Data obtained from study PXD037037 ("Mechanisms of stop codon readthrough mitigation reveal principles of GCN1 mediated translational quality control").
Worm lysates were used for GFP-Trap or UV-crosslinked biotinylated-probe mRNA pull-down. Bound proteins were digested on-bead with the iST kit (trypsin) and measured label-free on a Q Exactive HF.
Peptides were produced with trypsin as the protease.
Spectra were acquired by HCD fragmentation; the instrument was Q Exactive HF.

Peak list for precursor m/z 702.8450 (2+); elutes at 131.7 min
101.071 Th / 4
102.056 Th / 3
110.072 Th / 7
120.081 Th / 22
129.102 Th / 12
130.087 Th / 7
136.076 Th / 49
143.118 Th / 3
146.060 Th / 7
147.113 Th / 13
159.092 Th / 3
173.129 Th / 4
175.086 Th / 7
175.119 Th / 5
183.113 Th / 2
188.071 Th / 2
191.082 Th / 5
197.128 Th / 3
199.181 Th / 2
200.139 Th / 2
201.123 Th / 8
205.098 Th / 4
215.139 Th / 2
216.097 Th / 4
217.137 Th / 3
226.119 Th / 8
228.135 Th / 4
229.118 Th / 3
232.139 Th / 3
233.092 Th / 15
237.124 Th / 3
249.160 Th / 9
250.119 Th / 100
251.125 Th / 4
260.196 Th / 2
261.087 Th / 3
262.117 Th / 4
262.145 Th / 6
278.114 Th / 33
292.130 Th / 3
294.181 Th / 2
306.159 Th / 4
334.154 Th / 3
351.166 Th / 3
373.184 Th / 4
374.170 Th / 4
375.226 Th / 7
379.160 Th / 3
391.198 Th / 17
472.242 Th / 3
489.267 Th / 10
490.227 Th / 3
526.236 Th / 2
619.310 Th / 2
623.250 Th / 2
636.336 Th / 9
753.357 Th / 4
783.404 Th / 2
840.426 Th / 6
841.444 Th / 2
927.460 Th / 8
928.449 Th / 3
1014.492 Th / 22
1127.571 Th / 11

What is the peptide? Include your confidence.
1. NYISSGFFNLDK [firm, 99%]

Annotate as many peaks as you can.
ion	m/z
immonium F	120.081
y1-H2O	129.102
y1-NH3	130.087
immonium Y	136.076
y1	147.113
IS-CO internal	173.129
IS-H2O internal	183.113
NL-CO internal	200.139
IS internal	201.123
GF internal	205.098
NL internal	228.135
LD internal	229.118
a2	250.119
b2-NH3	261.087
FN internal	262.117
b2	278.114
SGF internal	292.130
b3-H2O	373.184
b3-NH3	374.170
y3	375.226
SSGF internal	379.160
b3	391.198
y4-NH3	472.242
y4	489.267
FNLD internal	490.227
y5-NH3	619.310
y5	636.336
y6	783.404
y7	840.426
y8	927.460
y9	1014.492
y10	1127.571

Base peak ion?
m/z 250.119 = a2; the first 2 residues (NY), charge 1+, minus CO.

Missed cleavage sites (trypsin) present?
No, none.